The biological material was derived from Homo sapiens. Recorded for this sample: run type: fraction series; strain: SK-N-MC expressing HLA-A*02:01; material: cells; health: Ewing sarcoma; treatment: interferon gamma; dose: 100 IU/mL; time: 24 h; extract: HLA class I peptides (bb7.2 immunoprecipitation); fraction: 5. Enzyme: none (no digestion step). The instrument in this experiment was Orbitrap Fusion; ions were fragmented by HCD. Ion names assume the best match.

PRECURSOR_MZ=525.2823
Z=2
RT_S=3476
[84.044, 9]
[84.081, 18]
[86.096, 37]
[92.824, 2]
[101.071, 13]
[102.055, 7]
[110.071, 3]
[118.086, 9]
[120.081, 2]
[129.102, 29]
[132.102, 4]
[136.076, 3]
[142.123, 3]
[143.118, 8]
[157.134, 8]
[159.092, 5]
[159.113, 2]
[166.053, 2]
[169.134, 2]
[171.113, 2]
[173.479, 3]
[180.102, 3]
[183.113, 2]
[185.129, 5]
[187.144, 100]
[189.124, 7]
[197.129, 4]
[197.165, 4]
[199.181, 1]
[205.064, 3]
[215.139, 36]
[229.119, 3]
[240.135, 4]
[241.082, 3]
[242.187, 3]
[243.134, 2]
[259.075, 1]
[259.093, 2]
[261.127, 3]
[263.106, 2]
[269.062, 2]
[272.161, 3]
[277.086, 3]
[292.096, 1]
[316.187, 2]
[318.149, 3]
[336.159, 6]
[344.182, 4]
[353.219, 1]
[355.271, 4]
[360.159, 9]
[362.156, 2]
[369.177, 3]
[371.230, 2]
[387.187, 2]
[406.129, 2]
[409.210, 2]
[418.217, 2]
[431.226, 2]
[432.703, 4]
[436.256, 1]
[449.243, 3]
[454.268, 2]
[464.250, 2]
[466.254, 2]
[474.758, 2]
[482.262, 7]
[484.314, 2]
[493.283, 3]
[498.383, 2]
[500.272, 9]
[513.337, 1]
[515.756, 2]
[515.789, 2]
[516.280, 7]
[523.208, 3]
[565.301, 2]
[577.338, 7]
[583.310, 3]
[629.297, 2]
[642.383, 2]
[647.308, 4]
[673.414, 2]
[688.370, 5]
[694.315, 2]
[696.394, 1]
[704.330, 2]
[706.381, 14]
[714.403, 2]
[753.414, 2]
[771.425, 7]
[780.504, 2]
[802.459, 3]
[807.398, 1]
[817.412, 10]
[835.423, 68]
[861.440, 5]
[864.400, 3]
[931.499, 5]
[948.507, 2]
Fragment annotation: y1+ +L 132.10, y2+ +G 189.12, y3+ +M[Oxidation] 336.16, y4+ +I 449.24, y5+ +K 577.34, y6+ +E 706.38, y7+ +E 835.42, y7++ 418.22, y8+ +L 948.51, y8++ 474.76, b2+ +TL 215.14, b3+ +E 344.18, b6+ +EKI 714.40, b7+ +M[Oxidation] 861.44, b7++ 431.23, y2-H2O+ 171.11, y3-CH4SO+ 272.16, y3-H2O+ 318.15, y5-CH4SO+ 513.34, y6-CH4SO+ 642.38, y6-H2O+ 688.37, y7-CH4SO+ 771.43, y7-H2O+ 817.41, y7-H2O++ 409.21, b2-H2O+ 197.13, b5-H2O+ 583.31, b6-H2O+ 696.39, a2+ 187.14, a3+ 316.19, prec-CH4SO++ 493.28, prec-H2O++ 516.28, internal-M[Oxidation]G 205.06, internal-EE-H2O 241.08, internal-KI 242.19, internal-LE 243.13, internal-EE 259.09, internal-IM[Oxidation] 261.13, internal-EKI-H2O 353.22, internal-EEK-H2O 369.18, internal-EKI 371.23, internal-EEK 387.19, internal-LEEK 500.27, imm E-H2O 84.04, imm K-NH3 84.08, imm L/I 86.10, imm E 102.06
Matches:
  TLEEKIM[Oxidation]GL 0.99
Formula: C45H80N10O16S | Monoisotopic mass: 1048.5474 Da | Mass error: +2.5 ppm | Matched intensity: 67% | Bonds covered: 8 of 8 | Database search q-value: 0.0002 | Protein: TATA-binding protein-associated factor 172 (BTAF1, O14981) | Protein's organism: Homo sapiens | Measured neutral mass: 1048.550 Da